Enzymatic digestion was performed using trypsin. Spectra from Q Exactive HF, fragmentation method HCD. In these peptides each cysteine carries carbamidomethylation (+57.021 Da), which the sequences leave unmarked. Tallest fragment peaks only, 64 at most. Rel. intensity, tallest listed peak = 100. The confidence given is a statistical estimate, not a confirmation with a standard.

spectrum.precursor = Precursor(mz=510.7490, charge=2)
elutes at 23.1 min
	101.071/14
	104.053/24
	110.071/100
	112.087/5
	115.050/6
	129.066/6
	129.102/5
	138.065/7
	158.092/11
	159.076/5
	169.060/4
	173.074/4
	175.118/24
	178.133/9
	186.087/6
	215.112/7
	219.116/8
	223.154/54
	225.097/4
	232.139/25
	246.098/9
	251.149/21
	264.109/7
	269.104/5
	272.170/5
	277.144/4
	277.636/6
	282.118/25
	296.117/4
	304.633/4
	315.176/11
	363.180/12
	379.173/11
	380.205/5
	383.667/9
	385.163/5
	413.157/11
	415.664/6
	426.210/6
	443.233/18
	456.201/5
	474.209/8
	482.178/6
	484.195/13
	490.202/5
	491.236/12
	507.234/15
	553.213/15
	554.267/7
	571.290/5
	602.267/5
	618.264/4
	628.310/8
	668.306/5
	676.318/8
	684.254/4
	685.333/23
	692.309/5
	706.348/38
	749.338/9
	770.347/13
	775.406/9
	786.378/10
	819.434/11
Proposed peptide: HIFTEM[Oxidation]AR - 0.90
Calculated mass: 1019.4859 Da
Intensity explained: 43%
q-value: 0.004
Neutral mass: 1019.483 Da
Order not fixed by the main ion series: H1-I2, F3-E5, M6-A7
Matched peaks:
	101.071/14 "?"
	104.053/24 "immonium M"
	110.071/100 "immonium H"
	112.087/5 "immonium R-NH3"
	115.050/6 "?"
	129.066/6 "?"
	129.102/5 "?"
	138.065/7 "?"
	158.092/11 "y1-NH3"
	159.076/5 "?"
	169.060/4 "?"
	173.074/4 "?"
	175.118/24 "y1"
	178.133/9 "?"
	186.087/6 "?"
	215.112/7 "?"
	219.116/8 "?"
	223.154/54 "a2"
	225.097/4 "?"
	232.139/25 "?"
	246.098/9 "?"
	251.149/21 "b2"
	264.109/7 "?"
	269.104/5 "?"
	272.170/5 "?"
	277.144/4 "?"
	277.636/6 "?"
	282.118/25 "?"
	296.117/4 "?"
	304.633/4 "?"
	315.176/11 "?"
	363.180/12 "?"
	379.173/11 "b6-H2O++"
	380.205/5 "b3-H2O"
	383.667/9 "?"
	385.163/5 "?"
	413.157/11 "?"
	415.664/6 "?"
	426.210/6 "?"
	443.233/18 "?"
	456.201/5 "?"
	474.209/8 "?"
	482.178/6 "?"
	484.195/13 "?"
	490.202/5 "?"
	491.236/12 "?"
	507.234/15 "?"
	553.213/15 "?"
	554.267/7 "?"
	571.290/5 "?"
	602.267/5 "?"
	618.264/4 "?"
	628.310/8 "b5"
	668.306/5 "?"
	676.318/8 "?"
	684.254/4 "?"
	685.333/23 "?"
	692.309/5 "?"
	706.348/38 "y6-CH4SO"
	749.338/9 "?"
	770.347/13 "y6"
	775.406/9 "?"
	786.378/10 "?"
	819.434/11 "y7-CH4SO"